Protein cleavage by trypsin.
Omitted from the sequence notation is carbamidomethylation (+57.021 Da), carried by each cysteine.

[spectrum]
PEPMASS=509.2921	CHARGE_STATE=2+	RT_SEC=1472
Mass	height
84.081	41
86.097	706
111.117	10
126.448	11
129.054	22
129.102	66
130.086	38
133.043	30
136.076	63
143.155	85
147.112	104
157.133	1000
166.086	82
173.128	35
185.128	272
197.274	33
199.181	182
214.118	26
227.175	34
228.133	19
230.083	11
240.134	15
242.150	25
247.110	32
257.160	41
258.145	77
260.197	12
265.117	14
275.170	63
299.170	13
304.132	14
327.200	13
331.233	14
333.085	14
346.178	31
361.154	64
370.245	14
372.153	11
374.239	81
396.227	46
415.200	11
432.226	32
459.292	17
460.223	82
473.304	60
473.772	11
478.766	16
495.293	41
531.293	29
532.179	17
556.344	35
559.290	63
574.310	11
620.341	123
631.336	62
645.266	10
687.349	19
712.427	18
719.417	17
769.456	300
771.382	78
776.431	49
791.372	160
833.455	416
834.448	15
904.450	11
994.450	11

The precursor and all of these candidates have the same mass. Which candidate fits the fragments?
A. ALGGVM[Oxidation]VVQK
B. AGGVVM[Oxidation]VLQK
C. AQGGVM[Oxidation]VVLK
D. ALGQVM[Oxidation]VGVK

The peptide is ALGGVM[Oxidation]VVQK (A). Series b and y, matched ions: 12 for A, 3 for B, 3 for C and 6 for D.

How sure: secure
Explained peaks:
mz,ion
84.081,immonium K-NH3
86.097,immonium L/I
129.102,y1-H2O
130.086,y1-NH3
147.112,y1
157.133,a2
185.128,b2
214.118,internal GGV
228.133,internal VQ
242.150,b3
247.110,internal VM[Oxidation]
257.160,y2-H2O
258.145,y2-NH3
275.170,y2
299.170,b4
304.132,internal GVM[Oxidation]
327.200,internal VVQ
346.178,internal VM[Oxidation]V
361.154,internal GGVM[Oxidation]
374.239,y3
473.304,y4
473.772,y9++
556.344,y5-CH4SO
620.341,y5
719.417,y6
769.456,y8-CH4SO
776.431,y7
833.455,y8
Likely co-fragmented peptide: LLCGDQALK (2+, m/z 509.27): b2 227.175, y2 260.197, y3 331.233, y4 459.292, y6 631.336, y7 791.372, y8 904.450